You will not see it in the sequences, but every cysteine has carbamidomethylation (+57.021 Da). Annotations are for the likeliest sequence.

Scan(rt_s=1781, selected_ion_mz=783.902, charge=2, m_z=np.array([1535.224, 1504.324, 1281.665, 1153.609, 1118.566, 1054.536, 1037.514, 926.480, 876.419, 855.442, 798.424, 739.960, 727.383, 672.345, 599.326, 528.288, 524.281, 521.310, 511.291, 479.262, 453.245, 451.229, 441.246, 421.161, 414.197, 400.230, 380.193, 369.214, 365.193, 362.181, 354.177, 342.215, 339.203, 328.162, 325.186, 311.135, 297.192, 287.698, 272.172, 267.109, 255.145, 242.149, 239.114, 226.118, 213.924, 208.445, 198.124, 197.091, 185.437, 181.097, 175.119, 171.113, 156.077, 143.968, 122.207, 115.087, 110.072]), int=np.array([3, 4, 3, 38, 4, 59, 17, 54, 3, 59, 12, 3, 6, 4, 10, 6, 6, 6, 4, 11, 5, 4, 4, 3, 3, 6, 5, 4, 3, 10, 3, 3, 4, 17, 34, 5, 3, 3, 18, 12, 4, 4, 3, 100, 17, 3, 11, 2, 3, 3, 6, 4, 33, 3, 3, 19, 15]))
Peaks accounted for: 175.119 y1 +R | 272.172 y2 +P | 400.230 y3 +Q | 528.288 y4 +Q | 599.326 y5 +A | 727.383 y6 +Q | 798.424 y7 +A | 855.442 y8 +G | 926.480 y9 +A | 1054.536 y10 +Q | 1153.609 y11 +V | 1281.665 y12 +Q | 414.197 b4 | 255.145 y2-NH3 | 1037.514 y10-NH3 | 198.124 internal-PQ-CO | 226.118 internal-PQ | 325.186 internal-PQV | 328.162 internal-QAQ | 354.177 internal-QQP | 453.245 internal-PQVQ | 524.281 internal-PQVQA
Peptide call: STPQVQAGAQAQQPR, probability 0.99
Modifications: none
Monoisotopic mass: 1565.7910 Da
Matched intensity: 69%
Bond coverage: 12 of 14
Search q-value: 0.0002
From protein: WW domain-containing protein WWM1 (WWM1, P43582)
Organism: Saccharomyces cerevisiae
Measured neutral mass: 1565.789 Da

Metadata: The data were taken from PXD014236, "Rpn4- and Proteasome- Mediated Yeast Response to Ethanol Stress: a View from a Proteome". Sample source (organism): Saccharomyces cerevisiae. Conditions of this sample: medium: YPD. Proteolytic enzyme: trypsin. Measured on Q Exactive HF.